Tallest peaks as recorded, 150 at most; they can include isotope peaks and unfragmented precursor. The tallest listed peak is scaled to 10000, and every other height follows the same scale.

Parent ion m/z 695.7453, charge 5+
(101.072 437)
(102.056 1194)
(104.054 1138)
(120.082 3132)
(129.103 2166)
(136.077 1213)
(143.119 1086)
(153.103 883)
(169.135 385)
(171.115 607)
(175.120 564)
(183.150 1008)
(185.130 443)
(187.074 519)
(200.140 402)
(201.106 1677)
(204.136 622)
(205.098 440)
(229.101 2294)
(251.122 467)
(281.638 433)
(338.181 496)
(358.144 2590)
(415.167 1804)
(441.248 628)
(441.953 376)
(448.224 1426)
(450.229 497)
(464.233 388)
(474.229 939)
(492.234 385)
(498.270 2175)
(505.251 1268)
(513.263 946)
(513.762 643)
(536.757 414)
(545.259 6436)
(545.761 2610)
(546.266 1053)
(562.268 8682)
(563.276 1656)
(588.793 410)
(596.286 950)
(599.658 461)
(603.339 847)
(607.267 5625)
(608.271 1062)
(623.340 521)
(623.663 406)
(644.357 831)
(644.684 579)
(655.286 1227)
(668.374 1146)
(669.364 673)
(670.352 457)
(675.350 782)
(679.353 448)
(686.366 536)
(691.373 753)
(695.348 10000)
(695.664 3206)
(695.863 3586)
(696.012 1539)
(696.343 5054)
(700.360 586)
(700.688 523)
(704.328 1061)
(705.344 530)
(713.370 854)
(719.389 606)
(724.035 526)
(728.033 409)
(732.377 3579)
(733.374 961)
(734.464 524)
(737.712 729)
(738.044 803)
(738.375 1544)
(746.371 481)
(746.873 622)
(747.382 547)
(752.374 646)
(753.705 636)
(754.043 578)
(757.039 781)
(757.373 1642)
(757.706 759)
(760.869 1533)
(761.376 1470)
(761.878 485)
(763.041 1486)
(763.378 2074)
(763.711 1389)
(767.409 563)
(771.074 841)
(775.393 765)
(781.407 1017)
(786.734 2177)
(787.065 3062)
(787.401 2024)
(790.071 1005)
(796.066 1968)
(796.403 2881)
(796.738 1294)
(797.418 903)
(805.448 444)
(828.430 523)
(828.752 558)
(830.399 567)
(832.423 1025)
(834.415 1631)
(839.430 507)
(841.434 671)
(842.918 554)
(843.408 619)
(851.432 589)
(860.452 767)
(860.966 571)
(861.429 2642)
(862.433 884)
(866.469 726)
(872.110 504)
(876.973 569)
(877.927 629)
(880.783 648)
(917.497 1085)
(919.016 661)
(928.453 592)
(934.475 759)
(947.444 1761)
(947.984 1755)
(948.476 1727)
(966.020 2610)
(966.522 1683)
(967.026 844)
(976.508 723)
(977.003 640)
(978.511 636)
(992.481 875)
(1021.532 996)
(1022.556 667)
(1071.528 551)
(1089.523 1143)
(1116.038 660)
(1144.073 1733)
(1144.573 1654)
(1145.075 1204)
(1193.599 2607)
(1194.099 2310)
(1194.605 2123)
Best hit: MFGRDPKDPFSEIFKVFGMGVPMEGLGGPM(+15.99)GK 0.99
Modified residues: oxidation on M30; Molecular formula: C157H240N38O43S4; Theoretical neutral mass: 3473.6644 Da; Precursor mass error: +7.4 ppm; Bond coverage: 21 of 31; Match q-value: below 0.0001; Protein match: Heat shock protein Hsp20 (hsp20, Q6LZE5); Protein's organism: Methanococcus maripaludis; Stretches of unproven order: M1-R4, P9-F10, S11-I13, K15-V16, M19-G20, P29-M30, G31-K32
Peaks accounted for: 102.06 is E immonium, 104.05 is M immonium, 120.08 is F immonium, 129.10 is y1-H2O+, 143.12 is int(GL-CO), 171.12 is int(GL), 187.07 is int(EG), 201.11 is int(PM-CO), 204.14 is y2+, 205.10 is int(FG), 229.10 is int(PM), 251.12 is a2+, 281.64 is y6++, 338.18 is y7++, 358.14 is int(PME), 415.17 is int(PMEG), 441.25 is y5-CH4SO+, 448.22 is y4+, 474.23 is b8++, 492.23 is b4+, 498.27 is y6-CH4SO+, 505.25 is y5+, 513.26 is y11-CH4SO++, 513.76 is y11-CH4SO++ isotope, 536.76 is y11-NH3++, 545.26 is y11++, 545.76 is y11++ isotope, 546.27 is y11++ 2nd isotope, 562.27 is y6+, 563.28 is y6+ isotope, 596.29 is b10++, 607.27 is b5+, 608.27 is b5+ isotope, 668.37 is y8-CH4SO+, 675.35 is y7+, 700.36 is b18+++, 704.33 is b6+, 732.38 is y8+, 733.37 is y8+ isotope, 760.87 is b13++, 761.38 is b13++ isotope, 761.88 is b13++ 2nd isotope, 763.04 is b20+++, 763.38 is b20+++ isotope, 763.71 is b20+++ 2nd isotope, 796.07 is b21+++, 796.40 is b21+++ isotope, 796.74 is b21+++ 2nd isotope, 797.42 is y9-CH4SO+, 828.43 is b22+++, 832.42 is b7+, 834.42 is b14++, 843.41 is y24+++, 861.43 is y9+, 862.43 is y9+ isotope, 872.11 is b23+++, 947.44 is b8+, 947.98 is b16++, 992.48 is y10+, 1021.53 is b17++, 1089.52 is y11+, 1144.07 is b20++, 1144.57 is b20++ isotope, 1145.08 is b20++ 2nd isotope, 1193.60 is b21++, 1194.10 is b21++ isotope, 1194.61 is b21++ 2nd isotope

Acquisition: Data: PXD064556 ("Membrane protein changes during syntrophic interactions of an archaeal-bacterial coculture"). Organisms in this study: Nitratidesulfovibrio vulgaris str. Hildenborough and Methanococcus maripaludis S2. Experimental condition: material: whole cells; medium: CCMA medium, anaerobic, 37 °C; time: stationary phase. Protein cleavage by trypsin. Setup: Orbitrap Exploris 480, HCD.